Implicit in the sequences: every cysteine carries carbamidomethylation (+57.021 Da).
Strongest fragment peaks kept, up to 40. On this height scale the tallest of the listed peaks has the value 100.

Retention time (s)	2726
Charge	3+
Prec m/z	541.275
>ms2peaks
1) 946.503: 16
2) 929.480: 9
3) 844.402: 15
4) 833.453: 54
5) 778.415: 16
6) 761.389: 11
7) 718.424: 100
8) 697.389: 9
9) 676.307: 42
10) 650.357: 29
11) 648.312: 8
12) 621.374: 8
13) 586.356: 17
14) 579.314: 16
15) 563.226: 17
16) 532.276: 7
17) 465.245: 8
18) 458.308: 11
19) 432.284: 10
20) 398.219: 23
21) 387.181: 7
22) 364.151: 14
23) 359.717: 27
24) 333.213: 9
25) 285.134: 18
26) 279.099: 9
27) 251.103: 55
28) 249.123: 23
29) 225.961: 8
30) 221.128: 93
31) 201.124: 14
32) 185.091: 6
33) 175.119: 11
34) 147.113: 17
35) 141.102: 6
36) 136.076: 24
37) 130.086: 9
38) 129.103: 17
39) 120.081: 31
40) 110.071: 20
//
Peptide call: DYFHLPAQAM[+15.9949]VSVK (prob. 99%)
Formula: C74H112N18O21S
Monoisotopic mass: 1620.7970 Da
Intensity explained: 54%
Measured neutral mass: 1620.803 Da
Residues the ladder does not order: D1-Y2, F3-H4, S12-V13
Peak assignments:
- 147.113: y1
- 333.213: y3
- 432.284: y4
- 579.314: y5
- 650.357: y6
- 778.415: y7
- 946.503: y9
- 279.099: b2
- 563.226: b4
- 676.307: b5
- 387.181: b6^2
- 844.402: b7
- 129.103: y1-H2O
- 130.086: y1-NH3
- 586.356: y6-CH4SO
- 761.389: y7-NH3
- 929.480: y9-NH3
- 465.245: y9-NH3^2
- 251.103: a2
- 648.312: a5
- 285.134: internal FH
- 398.219: internal FHL
- 110.071: imm(H)
- 120.081: imm(F)
- 136.076: imm(Y)
Apparently also in the isolation window: TFDPYAIVR [z=2] - y1 175.119, b2 249.123, b3 364.151, y4 458.308, y5 621.374, y6 718.424, y7 833.453

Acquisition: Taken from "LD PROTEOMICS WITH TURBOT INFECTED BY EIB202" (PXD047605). organism=Scophthalmus maximus. Recorded for this sample: material: liver lipid droplets; time: 48 hours post-injection; treatment: PBS injection (control). Digestion of the proteins employed trypsin. Fragmentation by HCD; spectra measured on Q Exactive HF.